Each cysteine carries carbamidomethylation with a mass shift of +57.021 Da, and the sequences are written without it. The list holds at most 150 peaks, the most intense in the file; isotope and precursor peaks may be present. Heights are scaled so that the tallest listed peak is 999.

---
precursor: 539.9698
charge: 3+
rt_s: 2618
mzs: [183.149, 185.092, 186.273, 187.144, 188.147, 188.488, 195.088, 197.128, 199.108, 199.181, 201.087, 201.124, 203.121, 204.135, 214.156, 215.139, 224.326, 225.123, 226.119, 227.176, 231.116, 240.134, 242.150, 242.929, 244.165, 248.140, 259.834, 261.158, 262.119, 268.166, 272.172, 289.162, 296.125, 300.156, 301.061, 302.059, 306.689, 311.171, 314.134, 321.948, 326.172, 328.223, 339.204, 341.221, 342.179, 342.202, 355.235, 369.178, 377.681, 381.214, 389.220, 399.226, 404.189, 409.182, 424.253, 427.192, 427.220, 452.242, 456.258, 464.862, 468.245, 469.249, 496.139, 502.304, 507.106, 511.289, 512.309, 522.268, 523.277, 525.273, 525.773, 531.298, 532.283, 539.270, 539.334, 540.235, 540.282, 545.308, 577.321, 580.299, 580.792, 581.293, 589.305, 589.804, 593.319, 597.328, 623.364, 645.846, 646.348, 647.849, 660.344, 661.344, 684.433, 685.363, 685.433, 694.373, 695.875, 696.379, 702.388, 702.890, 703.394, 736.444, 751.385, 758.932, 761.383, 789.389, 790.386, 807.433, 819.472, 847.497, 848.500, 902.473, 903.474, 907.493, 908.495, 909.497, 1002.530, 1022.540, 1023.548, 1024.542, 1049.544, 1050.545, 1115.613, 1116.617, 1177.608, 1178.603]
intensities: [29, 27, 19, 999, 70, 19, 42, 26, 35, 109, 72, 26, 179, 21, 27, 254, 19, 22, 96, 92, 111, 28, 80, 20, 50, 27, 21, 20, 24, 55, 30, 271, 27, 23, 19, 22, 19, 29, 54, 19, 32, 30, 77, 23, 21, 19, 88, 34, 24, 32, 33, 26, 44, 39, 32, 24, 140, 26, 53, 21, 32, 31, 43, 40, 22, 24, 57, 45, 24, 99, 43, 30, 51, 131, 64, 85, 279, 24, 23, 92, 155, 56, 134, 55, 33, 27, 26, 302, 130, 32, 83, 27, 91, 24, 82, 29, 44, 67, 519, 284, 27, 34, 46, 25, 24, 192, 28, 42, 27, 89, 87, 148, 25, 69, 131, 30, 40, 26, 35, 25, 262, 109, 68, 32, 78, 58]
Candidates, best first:
1) TILLQFLEQKDNR, 99%
Elemental formula: C72H120N20O22
Precursor error: -0.6 ppm
Matched intensity: 56%
Source protein: GRIP domain-containing protein (CTHT_0011310, G0S0U9)
Taxon: Chaetomium thermophilum
Observed mass: 1616.888 Da
Residues the ladder does not order: N12-R13
Annotation: 187.144 a2, 188.147 a2 isotope, 197.128 b2-H2O, 199.181 int IL-CO, 214.156 int LQ-CO, 215.139 b2, 227.176 int IL, 242.150 int LQ, 289.162 y2, 328.223 b3, 355.235 int LLQ, 389.220 int LQF, 404.189 y3, 502.304 int LLQF, 525.273 y8(2+), 525.773 y8(2+) isotope, 532.283 y4, 580.299 y9-H2O(2+), 580.792 y9-NH3(2+), 581.293 y9-NH3(2+) isotope, 589.305 y9(2+), 589.804 y9(2+) isotope, 645.846 y10(2+), 646.348 y10(2+) isotope, 660.344 y5, 661.344 y5 isotope, 702.388 y11(2+), 702.890 y11(2+) isotope, 703.394 y11(2+) 2nd isotope, 758.932 y12(2+), 789.389 y6, 790.386 y6 isotope, 902.473 y7, 903.474 y7 isotope, 1049.544 y8, 1050.545 y8 isotope, 1177.608 y9, 1178.603 y9 isotope
Probable second peptide in the scan: GKFLVPGAPTGLTGLGTHPSPR/4 at m/z 540.80, with 272.172 y2, 456.258 y4, 593.319 y5, 751.385 y7, 1022.540 y10

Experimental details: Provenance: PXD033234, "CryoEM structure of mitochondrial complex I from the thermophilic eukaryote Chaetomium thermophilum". Sample species: Thermochaetoides thermophila. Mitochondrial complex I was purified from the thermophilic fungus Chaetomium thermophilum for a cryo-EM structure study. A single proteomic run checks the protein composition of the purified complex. The sample: material: purified mitochondrial complex I. Digestion was done with trypsin. Instrument and fragmentation method: Orbitrap Fusion Lumos, HCD.